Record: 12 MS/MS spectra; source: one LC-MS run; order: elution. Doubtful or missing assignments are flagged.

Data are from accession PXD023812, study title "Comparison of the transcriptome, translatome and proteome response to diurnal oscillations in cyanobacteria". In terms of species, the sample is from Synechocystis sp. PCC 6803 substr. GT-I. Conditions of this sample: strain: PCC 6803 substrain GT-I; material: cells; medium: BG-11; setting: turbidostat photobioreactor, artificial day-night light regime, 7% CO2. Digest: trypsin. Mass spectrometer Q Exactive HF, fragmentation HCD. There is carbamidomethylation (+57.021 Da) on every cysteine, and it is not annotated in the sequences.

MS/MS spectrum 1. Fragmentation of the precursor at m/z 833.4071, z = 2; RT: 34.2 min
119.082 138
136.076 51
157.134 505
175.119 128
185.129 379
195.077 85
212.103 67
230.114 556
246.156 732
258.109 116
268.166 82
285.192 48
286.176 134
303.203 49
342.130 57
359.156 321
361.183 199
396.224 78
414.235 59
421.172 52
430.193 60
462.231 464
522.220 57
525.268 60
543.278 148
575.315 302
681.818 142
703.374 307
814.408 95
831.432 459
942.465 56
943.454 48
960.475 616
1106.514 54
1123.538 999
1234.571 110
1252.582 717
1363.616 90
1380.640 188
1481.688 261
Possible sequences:
1. AITQEYEQQITDAR (99%)
Share of listed intensity explained: 95%; Cleavages seen: 12 of 13; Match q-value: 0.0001; Residues whose order the peaks leave open: A1-I2
Annotated peaks:
136.076	immonium Y
157.134	a2
175.119	y1
185.129	b2
212.103	int TQ-H2O
230.114	int TQ
246.156	y2
258.109	int QE
268.166	b3-H2O
286.176	b3
359.156	int TQE
361.183	y3
396.224	b4-H2O
414.235	b4
421.172	int QEY
462.231	y4
522.220	int TQEY
525.268	b5-H2O
543.278	b5
575.315	y5
681.818	y11-H2O++
703.374	y6
814.408	y7-NH3
831.432	y7
942.465	y8-H2O
943.454	y8-NH3
960.475	y8
1106.514	y9-NH3
1123.538	y9
1234.571	y10-H2O
1252.582	y10
1363.616	y11-NH3
1380.640	y11
1481.688	y12

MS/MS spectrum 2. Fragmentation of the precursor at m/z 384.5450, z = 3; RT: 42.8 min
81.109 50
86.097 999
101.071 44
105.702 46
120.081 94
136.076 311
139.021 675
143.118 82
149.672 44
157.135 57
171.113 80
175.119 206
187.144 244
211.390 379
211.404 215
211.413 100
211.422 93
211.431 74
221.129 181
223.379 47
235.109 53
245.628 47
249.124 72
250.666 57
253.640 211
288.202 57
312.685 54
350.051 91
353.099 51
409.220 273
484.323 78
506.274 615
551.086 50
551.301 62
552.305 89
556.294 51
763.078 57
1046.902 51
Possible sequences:
1. TFIGNLPAYR (90%)
Share of listed intensity explained: 53%; Cleavages seen: 4 of 9; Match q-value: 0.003; Residues whose order the peaks leave open: T1-F2, I3-L6, A8-Y9
Annotated peaks:
86.097	immonium L/I
120.081	immonium F
136.076	immonium Y
143.118	int IG-CO
171.113	int IG
175.119	y1
221.129	a2
235.109	int AY
249.124	b2
253.640	y4++
409.220	y3
506.274	y4

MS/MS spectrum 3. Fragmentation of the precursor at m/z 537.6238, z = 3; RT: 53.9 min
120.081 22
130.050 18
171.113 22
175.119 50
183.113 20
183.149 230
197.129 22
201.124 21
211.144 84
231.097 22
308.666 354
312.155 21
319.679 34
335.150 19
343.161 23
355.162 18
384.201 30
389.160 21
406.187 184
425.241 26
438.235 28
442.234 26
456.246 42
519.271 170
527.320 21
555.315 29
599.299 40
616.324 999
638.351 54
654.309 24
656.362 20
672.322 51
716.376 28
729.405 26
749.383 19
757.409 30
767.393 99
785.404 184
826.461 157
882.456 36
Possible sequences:
1. LGIGDVTEPLPLACR (99%)
Share of listed intensity explained: 90%; Cleavages seen: 11 of 14; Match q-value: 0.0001; Residues whose order the peaks leave open: L1-G2, I3-D5
Annotated peaks:
171.113	b2
175.119	y1
183.113	int VT-H2O
183.149	int PL-CO
201.124	int VT
211.144	int PL
231.097	int TE
308.666	y5++
335.150	y2
343.161	int GIGD
389.160	y3-NH3
406.187	y3
438.235	b5-H2O
456.246	b5
519.271	y4
527.320	a6
555.315	b6
599.299	y5-NH3
616.324	y5
638.351	b7-H2O
656.362	b7
729.405	y6
757.409	a8
767.393	b8-H2O
785.404	b8
826.461	y7
882.456	b9

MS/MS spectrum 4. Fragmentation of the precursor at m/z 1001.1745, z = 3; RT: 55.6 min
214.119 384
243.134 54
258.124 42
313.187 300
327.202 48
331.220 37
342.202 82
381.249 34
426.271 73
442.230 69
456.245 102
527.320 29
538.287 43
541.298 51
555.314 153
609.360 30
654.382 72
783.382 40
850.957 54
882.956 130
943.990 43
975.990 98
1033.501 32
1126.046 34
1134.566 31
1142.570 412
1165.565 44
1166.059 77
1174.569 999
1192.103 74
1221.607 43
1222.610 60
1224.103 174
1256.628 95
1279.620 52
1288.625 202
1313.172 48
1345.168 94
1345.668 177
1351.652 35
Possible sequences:
1. VNVIEVPNADADAALM(ox)AEYIGQQLERR (90%)
Share of listed intensity explained: 91%; Cleavages seen: 10 of 26; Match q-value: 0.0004; Residues whose order the peaks leave open: V1-N2, N8-A9, A11-D12, A13-E25
Annotated peaks:
214.119	b2
243.134	int IE
313.187	b3
327.202	int NVI
331.220	y2
342.202	y5-H2O++
426.271	b4
456.245	int NVIE
527.320	a5
538.287	b5-NH3
555.314	b5
654.382	b6
850.957	y15-CH4SO++
882.956	y15++
943.990	y17-CH4SO++
975.990	y17++
1033.501	y18++
1126.046	y20++
1142.570	y21-CH4SO++
1165.565	y21-H2O++
1166.059	y21-NH3++
1174.569	y21++
1192.103	y22-CH4SO++
1224.103	y22++
1256.628	y23-CH4SO++
1279.620	y23-H2O++
1288.625	y23++
1313.172	y24-CH4SO++
1345.168	y24++
1345.668	y24++ isotope

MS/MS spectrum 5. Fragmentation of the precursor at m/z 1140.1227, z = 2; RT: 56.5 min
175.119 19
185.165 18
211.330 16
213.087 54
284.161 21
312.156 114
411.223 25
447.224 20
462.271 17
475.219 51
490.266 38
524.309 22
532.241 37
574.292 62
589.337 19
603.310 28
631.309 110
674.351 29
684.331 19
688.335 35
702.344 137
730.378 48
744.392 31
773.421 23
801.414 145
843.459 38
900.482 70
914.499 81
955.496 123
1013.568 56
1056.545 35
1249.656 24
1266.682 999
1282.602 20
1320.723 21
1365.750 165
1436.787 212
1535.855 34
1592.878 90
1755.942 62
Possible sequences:
1. VIPDVYGVAVPLTPAVNPSTNR (99%)
Share of listed intensity explained: 78%; Cleavages seen: 11 of 21; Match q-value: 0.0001; Residues whose order the peaks leave open: V1-V5, P11-L12, P14-V16, P18-N21
Annotated peaks:
175.119	y1
185.165	a2
213.087	int PD
312.156	int PDV
475.219	int PDVY
524.309	b5
532.241	int PDVYG
574.292	y5
631.309	int PDVYGV
688.335	y6
744.392	b7
843.459	b8
914.499	b9
955.496	y9
1013.568	b10
1056.545	y10
1249.656	y12-NH3
1266.682	y12
1365.750	y13
1436.787	y14
1535.855	y15
1592.878	y16
1755.942	y17

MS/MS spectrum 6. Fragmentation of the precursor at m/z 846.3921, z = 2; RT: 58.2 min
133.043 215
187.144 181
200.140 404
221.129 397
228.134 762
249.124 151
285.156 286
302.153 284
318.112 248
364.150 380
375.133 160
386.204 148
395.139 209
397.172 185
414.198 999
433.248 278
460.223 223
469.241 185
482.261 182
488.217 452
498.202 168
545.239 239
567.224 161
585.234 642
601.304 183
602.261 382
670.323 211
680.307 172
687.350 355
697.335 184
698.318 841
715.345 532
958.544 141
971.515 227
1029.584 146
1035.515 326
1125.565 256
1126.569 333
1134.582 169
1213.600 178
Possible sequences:
1. SFCYVSDLVEGLM(ox)R (60%)
2. other (40%)
Annotated peaks:
133.043	immonium C(cam)
395.139	b3
971.515	y9-CH4SO
1035.515	y9
1134.582	y10

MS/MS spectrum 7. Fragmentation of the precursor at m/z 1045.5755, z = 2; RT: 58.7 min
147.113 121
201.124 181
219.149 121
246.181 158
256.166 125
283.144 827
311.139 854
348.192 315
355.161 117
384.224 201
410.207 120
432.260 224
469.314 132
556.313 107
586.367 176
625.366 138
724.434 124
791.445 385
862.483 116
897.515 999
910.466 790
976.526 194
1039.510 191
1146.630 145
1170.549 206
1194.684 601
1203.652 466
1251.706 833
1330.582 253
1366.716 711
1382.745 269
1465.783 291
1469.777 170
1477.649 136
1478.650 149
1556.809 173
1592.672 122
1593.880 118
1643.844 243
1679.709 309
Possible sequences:
1. LAAAGLQVYGGINAPYVWVK (99%)
Share of listed intensity explained: 29%; Cleavages seen: 12 of 19; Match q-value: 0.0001; Residues whose order the peaks leave open: L1-A3, A4-G5, L6-Q7, G11-I12, P15-V17
Annotated peaks:
147.113	y1
246.181	y2
256.166	b3
384.224	b5
432.260	y3
625.366	b7
724.434	b8
791.445	y6
862.483	y7
976.526	y8
1146.630	y10
1203.652	y11
1366.716	y12
1465.783	y13
Another precursor seems to contribute: YFVSDFCMEPQEYFVK (2+, m/z 1044.96): b2 311.139, b3 410.207, y4 556.313, y7 910.466, y8 1039.510, y9 1170.549, y10 1330.582, y11 1477.649, y12 1592.672, y13 1679.709

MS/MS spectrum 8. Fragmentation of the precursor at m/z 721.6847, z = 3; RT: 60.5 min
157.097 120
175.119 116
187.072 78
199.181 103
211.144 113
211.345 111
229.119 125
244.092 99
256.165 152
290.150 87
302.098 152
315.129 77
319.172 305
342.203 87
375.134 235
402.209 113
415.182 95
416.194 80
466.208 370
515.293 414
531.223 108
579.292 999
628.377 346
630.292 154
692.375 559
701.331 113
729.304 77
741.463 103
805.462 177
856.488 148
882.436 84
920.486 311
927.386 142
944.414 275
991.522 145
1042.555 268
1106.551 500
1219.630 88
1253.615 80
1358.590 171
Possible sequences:
1. GVVCDVANEIDADLIIM(ox)GSR (99%)
Share of listed intensity explained: 93%; Cleavages seen: 16 of 19; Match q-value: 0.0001; Residues whose order the peaks leave open: G1-V2, N8-E9, G18-S19
Annotated peaks:
157.097	b2
175.119	y1
187.072	int DA
229.119	int ID
244.092	int NE
256.165	b3
290.150	y5++
302.098	int DAD
315.129	int ANE
319.172	y3
342.203	int DLI
375.134	int VCD
402.209	y4-CH4SO
415.182	int IDAD
416.194	b4
466.208	y4
515.293	y5-CH4SO
531.223	b5
579.292	y5
628.377	y6-CH4SO
630.292	b6
692.375	y6
701.331	b7
741.463	y7-CH4SO
805.462	y7
856.488	y8-CH4SO
920.486	y8
927.386	b9-NH3
944.414	b9
991.522	y9
1042.555	y10-CH4SO
1106.551	y10
1219.630	y11
1358.590	b13

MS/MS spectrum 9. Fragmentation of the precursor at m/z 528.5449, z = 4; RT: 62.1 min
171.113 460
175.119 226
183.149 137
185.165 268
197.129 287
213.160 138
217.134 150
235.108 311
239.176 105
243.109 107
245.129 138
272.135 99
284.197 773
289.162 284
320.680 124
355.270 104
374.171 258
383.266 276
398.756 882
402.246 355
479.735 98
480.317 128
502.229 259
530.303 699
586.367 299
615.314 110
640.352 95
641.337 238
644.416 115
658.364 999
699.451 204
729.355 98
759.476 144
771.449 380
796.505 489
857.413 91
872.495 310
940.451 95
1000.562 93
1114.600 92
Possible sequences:
1. AVIVPFEQLNQTLQQINR (99%)
Share of listed intensity explained: 70%; Cleavages seen: 13 of 17; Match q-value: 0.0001; Residues whose order the peaks leave open: A1-V2, F6-L9
Annotated peaks:
171.113	b2
175.119	y1
185.165	int VI-CO
197.129	int VP
213.160	int VI
217.134	int PF-CO
243.109	int NQ
245.129	int PF
272.135	y2-NH3
284.197	b3
289.162	y2
355.270	a4
374.171	int PFE
383.266	b4
402.246	y3
480.317	b5
502.229	int PFEQ
530.303	y4
615.314	int PFEQL
641.337	y5-NH3
658.364	y5
729.355	int PFEQLN
771.449	y6
872.495	y7
1000.562	y8
1114.600	y9

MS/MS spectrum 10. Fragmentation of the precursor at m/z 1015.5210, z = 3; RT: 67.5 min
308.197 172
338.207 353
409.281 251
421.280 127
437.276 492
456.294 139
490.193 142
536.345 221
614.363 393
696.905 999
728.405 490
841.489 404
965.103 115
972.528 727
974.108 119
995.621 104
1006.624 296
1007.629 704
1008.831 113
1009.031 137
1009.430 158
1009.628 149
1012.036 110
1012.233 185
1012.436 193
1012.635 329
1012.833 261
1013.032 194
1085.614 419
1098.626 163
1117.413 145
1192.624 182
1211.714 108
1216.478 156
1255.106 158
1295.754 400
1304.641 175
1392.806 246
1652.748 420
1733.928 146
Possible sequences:
1. (pyro)-QLLVVDCEQDKPDEPPLIMINPQITR (90%)
Share of listed intensity explained: 61%; Cleavages seen: 11 of 25; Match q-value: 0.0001; Residues whose order the peaks leave open: Q1-L3, D6-K11, P12-E14, P16-L17, P22-R26
Annotated peaks:
308.197	int PPL
338.207	b3
409.281	a4
421.280	int PPLI
437.276	b4
536.345	b5
614.363	y5
696.905	y12++
728.405	y6
841.489	y7
972.528	y8
1085.614	y9
1255.106	y21++
1295.754	y11
1304.641	y22++
1392.806	y12
1652.748	b14
1733.928	y15

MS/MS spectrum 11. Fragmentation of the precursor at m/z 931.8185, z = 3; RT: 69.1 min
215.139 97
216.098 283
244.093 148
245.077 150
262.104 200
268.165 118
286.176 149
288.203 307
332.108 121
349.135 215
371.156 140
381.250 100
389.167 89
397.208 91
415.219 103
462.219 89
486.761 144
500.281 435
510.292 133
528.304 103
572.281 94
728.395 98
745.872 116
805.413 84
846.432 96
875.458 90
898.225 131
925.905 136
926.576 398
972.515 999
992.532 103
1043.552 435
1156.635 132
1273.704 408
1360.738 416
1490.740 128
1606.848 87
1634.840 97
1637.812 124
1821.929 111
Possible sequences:
1. TGWQVPLHIDAASGGFIAPFLDPDLR (90%)
Share of listed intensity explained: 52%; Cleavages seen: 10 of 25; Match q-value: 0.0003; Residues whose order the peaks leave open: T1-V5, P6-G14, L21-D22, P23-D24, L25-R26
Annotated peaks:
216.098	int ASG
288.203	y2
486.761	y8++
500.281	y4
572.281	b5
728.395	y6
745.872	b15++
875.458	y7
972.515	y8
1043.552	y9
1156.635	y10
1360.738	y12
1490.740	b15
1637.812	b16
1821.929	b18

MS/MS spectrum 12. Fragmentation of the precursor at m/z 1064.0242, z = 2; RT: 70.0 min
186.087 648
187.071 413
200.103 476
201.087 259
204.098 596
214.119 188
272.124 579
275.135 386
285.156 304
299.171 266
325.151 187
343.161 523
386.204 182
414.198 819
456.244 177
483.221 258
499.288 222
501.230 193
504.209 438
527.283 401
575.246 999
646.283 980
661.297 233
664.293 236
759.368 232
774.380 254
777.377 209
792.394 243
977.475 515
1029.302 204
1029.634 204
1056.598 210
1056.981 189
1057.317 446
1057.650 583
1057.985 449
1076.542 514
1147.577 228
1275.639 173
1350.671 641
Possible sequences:
1. AEAAAISYPEFFGTLGQVAQG (90%)
Share of listed intensity explained: 46%; Cleavages seen: 8 of 20; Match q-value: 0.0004; Residues whose order the peaks leave open: A1-E2, S7-Y8, P9-V18, Q20-G21
Annotated peaks:
186.087	y2-H2O
187.071	y2-NH3
201.087	b2
204.098	y2
214.119	int AAA
272.124	b3
275.135	y3
285.156	int GQV
299.171	int LGQ
325.151	b4-H2O
343.161	b4
386.204	a5
414.198	b5
499.288	a6
527.283	b6
759.368	b8-H2O
777.377	b8
1350.671	y13